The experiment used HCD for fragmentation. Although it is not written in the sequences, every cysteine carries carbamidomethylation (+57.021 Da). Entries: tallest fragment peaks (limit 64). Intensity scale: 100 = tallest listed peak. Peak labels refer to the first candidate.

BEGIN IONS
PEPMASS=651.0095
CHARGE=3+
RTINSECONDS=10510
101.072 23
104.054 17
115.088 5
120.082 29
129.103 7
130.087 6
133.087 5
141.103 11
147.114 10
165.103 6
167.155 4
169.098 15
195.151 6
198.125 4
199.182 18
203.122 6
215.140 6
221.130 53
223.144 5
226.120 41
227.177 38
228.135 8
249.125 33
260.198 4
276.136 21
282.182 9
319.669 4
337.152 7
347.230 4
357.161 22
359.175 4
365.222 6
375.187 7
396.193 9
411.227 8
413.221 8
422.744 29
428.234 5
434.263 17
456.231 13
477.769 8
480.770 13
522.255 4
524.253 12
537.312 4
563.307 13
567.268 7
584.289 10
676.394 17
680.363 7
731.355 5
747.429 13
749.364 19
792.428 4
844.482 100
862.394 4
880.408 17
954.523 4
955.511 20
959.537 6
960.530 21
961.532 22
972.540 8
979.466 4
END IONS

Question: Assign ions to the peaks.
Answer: 147.114 -> y1 | 260.198 -> y2 | 347.230 -> y3 | 434.263 -> y4 | 563.307 -> y5 | 676.394 -> y6 | 747.429 -> y7 | 844.482 -> y8 | 422.744 -> y8 2+ | 972.540 -> y9 | 249.125 -> b2 | 396.193 -> b3 | 524.253 -> b4 | 749.364 -> b6 | 880.408 -> b7 | 129.103 -> y1-H2O | 130.087 -> y1-NH3 | 954.523 -> y9-H2O | 955.511 -> y9-NH3 | 477.769 -> y9-H2O 2+ | 731.355 -> b6-H2O | 862.394 -> b7-H2O | 221.130 -> a2 | 141.103 -> internal-PA-CO | 169.098 -> internal-PA | 198.125 -> internal-QP-CO | 226.120 -> internal-QP | 228.135 -> internal-VQ | 276.136 -> internal-FQ | 282.182 -> internal-PAL | 357.161 -> internal-PQM | 359.175 -> internal-QMV | 411.227 -> internal-PALE | 456.231 -> internal-PQMV | 584.289 -> internal-PQMVQ | 101.072 -> imm. Q | 104.054 -> imm. M | 120.082 -> imm. F

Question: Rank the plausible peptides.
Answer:
1) TFFQPQMVQPALESSLK | firm

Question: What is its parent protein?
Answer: Aldo-keto reductase family 1 member C4 (AKR1C4, P17516), residues 88 to 104.

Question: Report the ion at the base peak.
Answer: m/z 844.482 represents y8, namely the last 8 residues (PALESSLK), charge 1+.

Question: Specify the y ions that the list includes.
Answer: y1, y2, y3, y4, y5, y6, y7, y8 and y9.